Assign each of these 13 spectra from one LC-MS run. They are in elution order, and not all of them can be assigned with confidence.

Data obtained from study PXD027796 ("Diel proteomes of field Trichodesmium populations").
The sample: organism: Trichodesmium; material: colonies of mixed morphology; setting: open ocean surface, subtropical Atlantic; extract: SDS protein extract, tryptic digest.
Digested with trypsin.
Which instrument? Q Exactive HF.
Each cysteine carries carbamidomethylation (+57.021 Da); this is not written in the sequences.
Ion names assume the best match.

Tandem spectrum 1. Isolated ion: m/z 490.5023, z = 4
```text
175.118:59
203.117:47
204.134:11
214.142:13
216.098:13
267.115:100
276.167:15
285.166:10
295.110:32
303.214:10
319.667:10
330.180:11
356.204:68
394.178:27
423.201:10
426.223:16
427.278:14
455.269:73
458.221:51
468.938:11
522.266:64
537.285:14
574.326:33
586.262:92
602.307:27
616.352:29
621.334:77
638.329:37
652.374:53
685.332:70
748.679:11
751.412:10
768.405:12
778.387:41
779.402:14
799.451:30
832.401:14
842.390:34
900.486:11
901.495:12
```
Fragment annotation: 175.118 y1 +R; 303.214 y2 +K; 652.374 y5 +YSV; 799.451 y6 +F; 900.486 y7 +T; 285.166 b2 +RQ; 356.204 b3 +A; 455.269 b4 +V; 602.307 b5 +M[+15.9949]; 427.278 a4; 901.495 y7+i
Suggested sequence: RQAVM[+15.9949]NTQNTFYSVKR
Match confidence: strong, 90%

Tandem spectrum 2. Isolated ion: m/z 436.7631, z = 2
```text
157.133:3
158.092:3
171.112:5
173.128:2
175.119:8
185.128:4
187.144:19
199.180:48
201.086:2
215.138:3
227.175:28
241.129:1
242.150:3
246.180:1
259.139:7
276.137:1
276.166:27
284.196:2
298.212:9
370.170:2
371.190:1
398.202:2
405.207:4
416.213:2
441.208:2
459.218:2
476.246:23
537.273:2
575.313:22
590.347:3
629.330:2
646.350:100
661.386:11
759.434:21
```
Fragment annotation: 175.119 y1 +R; 276.166 y2 +T; 575.313 y5 +IAD; 646.350 y6 +A; 759.434 y7 +I; 227.175 b2 +LI; 298.212 b3 +A; 158.092 y1-NH3; 259.139 y2-NH3; 629.330 y6-NH3; 199.180 a2; 157.133 IA-CO internal; 185.128 IA internal; 371.190 AIAD internal
Suggested sequence: LIAIADTR
Match confidence: moderate, 75%
Alternative assignments: something unlisted, very weak, 25%

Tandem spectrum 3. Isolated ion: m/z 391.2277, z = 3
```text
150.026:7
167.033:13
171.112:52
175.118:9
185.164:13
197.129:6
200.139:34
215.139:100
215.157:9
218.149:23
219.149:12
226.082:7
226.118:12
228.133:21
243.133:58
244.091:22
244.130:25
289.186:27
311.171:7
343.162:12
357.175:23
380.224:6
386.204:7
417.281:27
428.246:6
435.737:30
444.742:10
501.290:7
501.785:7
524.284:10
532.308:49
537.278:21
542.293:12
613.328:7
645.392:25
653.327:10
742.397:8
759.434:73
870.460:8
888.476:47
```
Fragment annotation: no ion series assigned
Suggested sequence: unassigned

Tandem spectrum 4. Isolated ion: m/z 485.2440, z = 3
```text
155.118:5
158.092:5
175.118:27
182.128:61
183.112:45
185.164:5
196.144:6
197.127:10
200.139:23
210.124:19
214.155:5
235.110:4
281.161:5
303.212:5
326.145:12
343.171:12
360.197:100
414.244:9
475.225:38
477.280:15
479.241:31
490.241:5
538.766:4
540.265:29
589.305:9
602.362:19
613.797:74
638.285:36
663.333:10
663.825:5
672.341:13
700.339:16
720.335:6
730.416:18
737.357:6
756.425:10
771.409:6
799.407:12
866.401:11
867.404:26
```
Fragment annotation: no ion series assigned
Suggested sequence: unidentified

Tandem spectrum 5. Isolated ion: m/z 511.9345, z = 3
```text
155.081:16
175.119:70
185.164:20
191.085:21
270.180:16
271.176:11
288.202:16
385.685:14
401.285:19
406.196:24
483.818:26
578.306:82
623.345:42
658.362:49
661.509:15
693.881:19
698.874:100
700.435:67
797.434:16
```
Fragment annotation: no ion series assigned
Suggested sequence: unidentified

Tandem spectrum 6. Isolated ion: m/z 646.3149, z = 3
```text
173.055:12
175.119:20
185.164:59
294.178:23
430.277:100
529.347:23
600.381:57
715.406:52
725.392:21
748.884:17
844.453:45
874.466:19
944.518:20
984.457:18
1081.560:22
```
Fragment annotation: 175.119 y1 +R; 430.277 y4 +GVV; 529.347 y5 +V; 600.381 y6 +A; 715.406 y7 +D; 844.453 y8 +E; 173.055 b2 +DG
Suggested sequence: DGGQNWHAQVEDAVGVVR
Match confidence: strong, 90%

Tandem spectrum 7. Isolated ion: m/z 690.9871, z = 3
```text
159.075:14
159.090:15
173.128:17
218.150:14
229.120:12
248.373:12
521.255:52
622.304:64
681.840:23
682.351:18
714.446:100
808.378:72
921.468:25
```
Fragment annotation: no ion series assigned
Suggested sequence: no confident match

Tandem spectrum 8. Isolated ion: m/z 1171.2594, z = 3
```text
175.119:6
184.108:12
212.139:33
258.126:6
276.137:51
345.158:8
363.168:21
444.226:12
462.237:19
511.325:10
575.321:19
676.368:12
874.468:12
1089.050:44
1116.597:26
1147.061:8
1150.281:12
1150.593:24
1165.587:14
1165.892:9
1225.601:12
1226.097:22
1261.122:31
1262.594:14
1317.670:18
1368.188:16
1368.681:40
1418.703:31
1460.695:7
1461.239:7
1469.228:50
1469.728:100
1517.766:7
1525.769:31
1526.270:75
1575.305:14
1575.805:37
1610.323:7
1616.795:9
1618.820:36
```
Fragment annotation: 175.119 y1 +R; 1225.601 y23(2+); 1525.769 y29(2+); 1575.305 y30(2+) +V; 1618.820 y31(2+) +S; 276.137 b2 +M[+15.9949]K; 363.168 b3 +S; 462.237 b4 +V; 1610.323 y31-NH3(2+); 212.139 b2-CH4SO; 258.126 b2-H2O; 345.158 b3-H2O; 444.226 b4-H2O; 1116.597 b11-NH3; 1165.587 parent-NH3(3+); 1226.097 y23(2+)+i; 1526.270 y29(2+)+i; 1575.805 y30(2+)+i
Suggested sequence: M[+15.9949]KSVVTTVVTAADAAGRFPSQNDLEAVQGNIQR with a sodium ion in place of a proton (+21.982 Da); the site is not settled
Match confidence: weak, 40%
Alternative assignments: something unlisted, weak, 60%

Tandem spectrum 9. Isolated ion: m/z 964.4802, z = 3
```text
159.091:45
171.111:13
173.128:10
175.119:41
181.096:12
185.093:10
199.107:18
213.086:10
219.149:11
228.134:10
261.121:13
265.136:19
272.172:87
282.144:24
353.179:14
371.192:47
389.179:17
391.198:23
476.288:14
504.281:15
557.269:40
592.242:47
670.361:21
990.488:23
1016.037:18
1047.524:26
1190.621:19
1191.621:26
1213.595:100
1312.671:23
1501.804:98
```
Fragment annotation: 175.119 y1 +R; 272.172 y2 +P; 1190.621 y10; 1501.804 y13 +PTL; 199.107 b2 +PT; 371.192 b4 +TA; 557.269 b5 +W; 670.361 b6 +I; 181.096 b2-H2O; 282.144 b3-H2O; 353.179 b4-H2O; 171.111 a2; 592.242 PFM[+15.9949]AE internal; 159.091 immonium W; 1191.621 y10+i
Suggested sequence: PTTAWIEPFM[+15.9949]AEPTLSITCSIKEPR
Match confidence: strong, 90%

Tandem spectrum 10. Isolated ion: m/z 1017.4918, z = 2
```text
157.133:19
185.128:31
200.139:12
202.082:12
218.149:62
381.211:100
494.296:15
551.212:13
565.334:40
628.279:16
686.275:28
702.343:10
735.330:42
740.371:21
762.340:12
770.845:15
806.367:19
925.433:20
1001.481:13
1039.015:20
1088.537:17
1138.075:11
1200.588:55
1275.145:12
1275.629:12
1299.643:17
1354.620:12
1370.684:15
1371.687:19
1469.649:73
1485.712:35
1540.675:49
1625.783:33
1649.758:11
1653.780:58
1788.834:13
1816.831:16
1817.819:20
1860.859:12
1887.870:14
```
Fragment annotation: 218.149 y2 +AK; 381.211 y3 +Y; 494.296 y4 +I; 565.334 y5 +A; 1001.481 y9; 1200.588 y11 +AQ; 1299.643 y12 +V; 1370.684 y13 +A; 1485.712 y14 +D; 925.433 y17(2+) +SNY; 185.128 b2 +LA; 735.330 b7; 1354.620 b13; 1469.649 b14 +D; 1540.675 b15 +A; 1653.780 b16 +I; 1816.831 b17 +Y; 1887.870 b18 +A; 200.139 y2-H2O; 157.133 a2; 1625.783 a16; 1788.834 a17; 202.082 SN internal; 1371.687 y13+i; 1817.819 b17+i
Suggested sequence: LASNYDAVAQEAVDAIYAK with a sodium ion in place of a proton (+21.982 Da) (unlocalised)
Match confidence: strong, 90%

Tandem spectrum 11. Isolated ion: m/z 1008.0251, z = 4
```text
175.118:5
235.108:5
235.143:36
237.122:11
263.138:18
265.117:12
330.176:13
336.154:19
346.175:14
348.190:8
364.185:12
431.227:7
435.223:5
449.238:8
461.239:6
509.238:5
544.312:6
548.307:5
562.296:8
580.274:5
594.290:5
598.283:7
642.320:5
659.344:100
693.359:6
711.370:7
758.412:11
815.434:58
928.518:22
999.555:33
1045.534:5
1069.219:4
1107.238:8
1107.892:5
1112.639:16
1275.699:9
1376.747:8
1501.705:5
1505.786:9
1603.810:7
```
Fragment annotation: 175.118 y1 +R; 263.138 b2 +YV; 364.185 b3 +T; 598.283 b5 +YA; 711.370 b6 +L; 346.175 b3-H2O; 509.238 b4-H2O; 580.274 b5-H2O; 693.359 b6-H2O; 235.143 a2; 336.154 TYA internal; 348.190 YAL internal; 435.223 VTYA internal; 449.238 TYAL internal
Suggested sequence: YVTYALLAGDASVLNDRCLN[+0.9840]GLKETYIALGVPATSAAR via the M+1 peak
Match confidence: weak, 50%
Alternative assignments: YVTYALLAGDASVLN[+0.9840]DRCLNGLKETYIALGVPATSAAR via the M+1 peak, very weak, 10%; something unlisted, weak, 40%

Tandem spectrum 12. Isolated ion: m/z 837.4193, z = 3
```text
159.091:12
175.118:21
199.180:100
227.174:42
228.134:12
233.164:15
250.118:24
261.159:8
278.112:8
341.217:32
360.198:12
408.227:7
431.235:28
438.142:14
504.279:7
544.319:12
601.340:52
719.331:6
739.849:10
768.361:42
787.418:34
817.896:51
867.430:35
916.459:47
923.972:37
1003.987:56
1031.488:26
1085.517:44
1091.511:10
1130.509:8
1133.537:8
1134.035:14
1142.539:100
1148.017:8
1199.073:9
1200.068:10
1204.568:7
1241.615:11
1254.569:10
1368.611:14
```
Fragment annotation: no ion series assigned
Suggested sequence: unassigned

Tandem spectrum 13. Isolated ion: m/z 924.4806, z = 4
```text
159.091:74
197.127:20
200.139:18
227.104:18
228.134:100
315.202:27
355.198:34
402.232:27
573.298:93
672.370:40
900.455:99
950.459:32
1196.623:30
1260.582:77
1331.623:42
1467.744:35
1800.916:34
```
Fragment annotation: 315.202 y3 +PAK; 402.232 y4 +S; 573.298 y6 +GN; 672.370 y7 +V; 950.459 y9 +DY; 1260.582 y11 +FY; 1331.623 y12 +A; 228.134 b2 +VQ; 200.139 a2; 227.104 PE internal; 355.198 PEK internal; 159.091 immonium W
Suggested sequence: VQAEIVAGKTPSEAWLTIPEKLAFYDYVGNSPAK via the M+2 peak
Match confidence: weak, 55%
Alternative assignments: something unlisted, weak, 45%